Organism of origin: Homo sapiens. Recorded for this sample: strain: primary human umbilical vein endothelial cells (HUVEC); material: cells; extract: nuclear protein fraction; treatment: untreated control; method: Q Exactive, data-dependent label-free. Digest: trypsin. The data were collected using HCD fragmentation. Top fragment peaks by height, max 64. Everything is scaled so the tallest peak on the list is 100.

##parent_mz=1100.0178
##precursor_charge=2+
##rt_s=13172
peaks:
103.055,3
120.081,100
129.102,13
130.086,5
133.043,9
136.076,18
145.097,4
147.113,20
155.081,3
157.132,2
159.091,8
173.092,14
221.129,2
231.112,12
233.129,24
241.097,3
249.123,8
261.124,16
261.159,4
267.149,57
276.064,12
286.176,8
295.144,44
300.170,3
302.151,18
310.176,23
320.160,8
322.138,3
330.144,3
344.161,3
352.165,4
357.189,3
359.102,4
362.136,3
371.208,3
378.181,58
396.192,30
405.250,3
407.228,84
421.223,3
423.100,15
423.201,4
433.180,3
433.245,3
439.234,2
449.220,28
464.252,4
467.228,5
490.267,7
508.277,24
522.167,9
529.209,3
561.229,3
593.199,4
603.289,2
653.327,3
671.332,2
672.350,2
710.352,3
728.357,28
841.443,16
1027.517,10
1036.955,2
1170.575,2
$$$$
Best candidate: FFTAIC(cam)DM(ox)VAWLGYTPYK, probability 99%
PTMs: carbamidomethylation on C6 and oxidation on M8
Molecular formula: C105H147N21O27S2
Calculated monoisotopic mass: 2198.0217 Da
Share of listed intensity explained: 93%
Bond coverage: 11 of 17
From protein: Glutamine--tRNA ligase (QARS1, P47897)
Position in protein: 314-331
Precursor neutral mass: 2198.021 Da
Annotation: 147.113 (y1); 310.176 (y2); 407.228 (y3); 508.277 (y4); 671.332 (y5); 728.357 (y6); 841.443 (y7); 1027.517 (y8); 295.144 (b2); 396.192 (b3); 467.228 (b4); 129.102 (y1-H2O); 130.086 (y1-NH3); 490.267 (y4-H2O); 653.327 (y5-H2O); 710.352 (y6-H2O); 378.181 (b3-H2O); 449.220 (b4-H2O); 267.149 (a2); 439.234 (a4); 145.097 (int(TA-CO)); 155.081 (int(TA-H2O)); 173.092 (int(TA)); 221.129 (int(FT-CO)); 231.112 (int(FT-H2O)); 233.129 (int(PY-CO)); 249.123 (int(FT)); 261.124 (int(PY)); 276.064 (int(C(cam)D)); 286.176 (int(TAI)); 300.170 (int(WL)); 302.151 (int(FTA-H2O)); 320.160 (int(FTA)); 322.138 (int(GYT)); 357.189 (int(VAW)); 362.136 (int(DM(ox)V)); 371.208 (int(AWL)); 423.100 (int(C(cam)DM(ox))); 433.245 (int(FTAI)); 522.167 (int(C(cam)DM(ox)V)); 120.081 (imm. F); 133.043 (imm. C(cam)); 136.076 (imm. Y); 159.091 (imm. W)